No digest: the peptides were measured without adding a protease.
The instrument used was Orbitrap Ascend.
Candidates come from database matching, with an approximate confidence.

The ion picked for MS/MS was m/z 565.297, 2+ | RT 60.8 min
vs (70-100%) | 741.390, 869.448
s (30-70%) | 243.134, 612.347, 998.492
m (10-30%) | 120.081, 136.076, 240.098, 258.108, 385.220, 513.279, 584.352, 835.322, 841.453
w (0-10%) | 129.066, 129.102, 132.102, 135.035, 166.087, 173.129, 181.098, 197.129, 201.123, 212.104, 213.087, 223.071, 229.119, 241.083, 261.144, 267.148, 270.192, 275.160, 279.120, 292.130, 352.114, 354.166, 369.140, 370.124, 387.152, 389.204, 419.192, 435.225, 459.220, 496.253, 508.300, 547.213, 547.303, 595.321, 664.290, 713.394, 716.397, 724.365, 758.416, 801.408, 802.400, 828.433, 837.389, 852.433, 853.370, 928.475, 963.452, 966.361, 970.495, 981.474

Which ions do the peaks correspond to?
132.102: y1 +L
261.144: y2 +E
389.204: y3 +Q
270.192: b2 +RL
385.220: b3 +D
513.279: b4 +Q
612.347: b5 +V
741.390: b6 +E
869.448: b7 +Q
435.225: b7++
998.492: b8 +E
243.134: y2-H2O
496.253: b4-NH3
595.321: b5-NH3
724.365: b6-NH3
584.352: a5
713.394: a6
841.453: a7
970.495: a8
201.123: int(LD-CO)
229.119: int(LD)
240.098: int(EQ-H2O)
258.108: int(EQ)
369.140: int(EQE-H2O)
387.152: int(EQE)

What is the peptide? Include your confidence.
RLDQVEQEL [secure]

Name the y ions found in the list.
y1, y2 and y3.

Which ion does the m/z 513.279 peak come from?
It is b4 at m/z 513.279: the first 4 residues (RLDQ), charge 1+.

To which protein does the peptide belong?
Structural maintenance of chromosomes protein 3 (SMC3, Q9UQE7), residues 839 to 847.